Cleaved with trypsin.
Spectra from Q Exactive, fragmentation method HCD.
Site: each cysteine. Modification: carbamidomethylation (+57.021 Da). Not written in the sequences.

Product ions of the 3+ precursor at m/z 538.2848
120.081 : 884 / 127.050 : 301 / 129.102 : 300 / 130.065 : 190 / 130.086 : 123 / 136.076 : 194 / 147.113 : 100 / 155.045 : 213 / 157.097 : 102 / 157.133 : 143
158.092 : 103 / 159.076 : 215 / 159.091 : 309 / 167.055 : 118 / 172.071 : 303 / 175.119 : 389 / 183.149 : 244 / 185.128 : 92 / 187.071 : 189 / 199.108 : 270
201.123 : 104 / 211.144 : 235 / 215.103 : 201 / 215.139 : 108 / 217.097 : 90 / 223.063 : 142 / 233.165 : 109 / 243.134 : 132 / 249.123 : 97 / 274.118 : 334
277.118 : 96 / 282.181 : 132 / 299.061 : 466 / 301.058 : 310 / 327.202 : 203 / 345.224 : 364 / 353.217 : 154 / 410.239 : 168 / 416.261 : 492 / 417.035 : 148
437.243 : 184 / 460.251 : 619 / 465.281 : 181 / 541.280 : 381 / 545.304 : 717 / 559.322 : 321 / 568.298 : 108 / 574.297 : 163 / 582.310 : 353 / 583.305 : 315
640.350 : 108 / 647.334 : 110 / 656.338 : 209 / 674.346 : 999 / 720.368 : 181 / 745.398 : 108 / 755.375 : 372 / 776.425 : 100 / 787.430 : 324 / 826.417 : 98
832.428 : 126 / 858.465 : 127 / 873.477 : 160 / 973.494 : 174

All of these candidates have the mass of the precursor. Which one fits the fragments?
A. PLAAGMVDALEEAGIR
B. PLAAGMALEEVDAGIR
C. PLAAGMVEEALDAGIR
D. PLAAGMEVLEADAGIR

Answer A: PLAAGMVDALEEAGIR. Matched b and y ions per candidate: 16 for A, 8 for B, 10 for C and 8 for D.

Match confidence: very strong
Fragment matches: 158.092 y1-NH3, 175.119 y1, 183.149 a2, 211.144 b2, 282.181 b3, 345.224 y3, 353.217 b4, 410.239 b5, 416.261 y4, 541.280 b6, 545.304 y5, 640.350 b7, 656.338 y6-H2O, 674.346 y6, 755.375 b8, 787.430 y7, 826.417 b9, 858.465 y8, 973.494 y9